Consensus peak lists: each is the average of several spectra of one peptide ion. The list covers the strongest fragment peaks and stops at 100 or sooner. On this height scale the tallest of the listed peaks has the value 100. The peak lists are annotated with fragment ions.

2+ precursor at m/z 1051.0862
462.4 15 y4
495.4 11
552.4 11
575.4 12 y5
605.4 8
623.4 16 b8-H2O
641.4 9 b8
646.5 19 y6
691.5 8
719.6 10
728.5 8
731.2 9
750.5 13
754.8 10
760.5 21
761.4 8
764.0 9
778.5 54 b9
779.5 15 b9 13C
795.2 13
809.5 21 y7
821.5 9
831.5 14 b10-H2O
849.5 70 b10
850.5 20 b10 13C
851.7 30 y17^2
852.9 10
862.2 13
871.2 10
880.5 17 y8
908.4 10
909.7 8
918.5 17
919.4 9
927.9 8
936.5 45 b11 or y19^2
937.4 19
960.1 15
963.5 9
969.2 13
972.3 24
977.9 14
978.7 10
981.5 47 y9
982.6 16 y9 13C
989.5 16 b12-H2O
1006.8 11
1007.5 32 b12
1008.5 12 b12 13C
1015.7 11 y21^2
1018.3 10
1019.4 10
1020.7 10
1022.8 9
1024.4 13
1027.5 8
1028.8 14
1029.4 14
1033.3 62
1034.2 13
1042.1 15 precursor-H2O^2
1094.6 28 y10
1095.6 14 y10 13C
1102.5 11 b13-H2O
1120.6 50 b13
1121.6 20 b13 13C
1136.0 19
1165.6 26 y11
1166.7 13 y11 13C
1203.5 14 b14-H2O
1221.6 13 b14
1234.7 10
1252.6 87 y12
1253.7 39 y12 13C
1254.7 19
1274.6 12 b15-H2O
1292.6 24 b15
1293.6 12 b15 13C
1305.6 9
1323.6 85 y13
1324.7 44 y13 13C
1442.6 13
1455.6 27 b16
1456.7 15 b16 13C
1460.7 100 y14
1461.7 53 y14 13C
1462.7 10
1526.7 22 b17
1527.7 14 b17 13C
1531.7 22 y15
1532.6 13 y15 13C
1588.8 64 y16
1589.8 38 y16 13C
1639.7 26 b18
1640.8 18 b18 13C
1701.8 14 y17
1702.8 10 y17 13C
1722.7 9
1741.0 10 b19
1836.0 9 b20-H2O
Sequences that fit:
1) ASAGLLGAHASAITAYALTLTK (prob. 99%)
PTMs: none | Formula: C94H157N25O29 | Theoretical neutral mass: 2100.1579 Da | Species: Rattus norvegicus

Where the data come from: Sample species: Rattus norvegicus. Tandem mass spectra were obtained by CID. Low-resolution MS/MS; allow 0.5 m/z on fragment masses.